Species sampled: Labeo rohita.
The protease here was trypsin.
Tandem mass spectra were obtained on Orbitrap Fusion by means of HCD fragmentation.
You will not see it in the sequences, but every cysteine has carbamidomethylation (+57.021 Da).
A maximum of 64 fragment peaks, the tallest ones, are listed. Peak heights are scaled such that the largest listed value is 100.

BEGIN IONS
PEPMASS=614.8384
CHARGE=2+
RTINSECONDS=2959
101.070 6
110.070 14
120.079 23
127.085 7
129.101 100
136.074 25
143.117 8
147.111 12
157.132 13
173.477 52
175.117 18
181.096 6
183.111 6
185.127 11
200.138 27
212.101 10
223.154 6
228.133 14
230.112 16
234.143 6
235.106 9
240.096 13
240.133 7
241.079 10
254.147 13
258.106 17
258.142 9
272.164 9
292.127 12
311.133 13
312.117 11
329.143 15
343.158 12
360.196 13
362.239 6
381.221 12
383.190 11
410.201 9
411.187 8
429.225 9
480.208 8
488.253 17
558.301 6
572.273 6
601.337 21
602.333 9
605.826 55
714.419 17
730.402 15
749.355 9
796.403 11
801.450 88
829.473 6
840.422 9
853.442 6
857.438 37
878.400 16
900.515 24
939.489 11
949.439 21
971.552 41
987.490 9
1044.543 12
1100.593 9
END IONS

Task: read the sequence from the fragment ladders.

From precursor m/z 614.8384 and charge 2+, the neutral mass comes to 1227.662 Da.

y fragments, read from the C-terminus, starting with one water and one proton (19.018):
y1 175.117: +156.099 = R
y3 360.196: +185.079 = a gap, perhaps A + N, or G + Q
y4 488.253: +128.057 = Q
y5 601.337: +113.084 = L/I
y6 714.419: +113.082 = L/I
y7 801.450: +87.031 = S
y8 900.515: +99.065 = V
y9 971.552: +71.037 = A
y10 1100.593: +129.041 = E
Intact peptide (MH+) less the final y ion: 128.08 = Q

We read the b series from the N-terminus, starting from a proton (1.007):
b2 258.106: +257.099 = a gap, perhaps A + W, or C(+57.02) + P, or E + Q
b3 329.143: +71.037 = A

That gives QEAVSLLQ[185.079]R; these steps do not settle the rest. L stands for leucine or isoleucine, which have the same mass.

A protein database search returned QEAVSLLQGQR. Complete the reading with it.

GQ weighs 185.080, for the gap of 185.079.
The peptide's calculated mass is 1227.657 Da.

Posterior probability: 99%
Annotation: 101.07 a1; 175.12 y1; 230.11 a2; 240.10 b2-H2O; 240.13 int(AVS-H2O); 241.08 b2-NH3; 258.11 b2; 258.14 int(AVS); 311.13 b3-H2O; 312.12 b3-NH3; 329.14 b3; 360.20 y3; 410.20 b4-H2O; 411.19 b4-NH3; 488.25 y4; 601.34 y5; 605.83 prec-H2O++; 714.42 y6; 801.45 y7; 900.52 y8; 971.55 y9; 1100.59 y10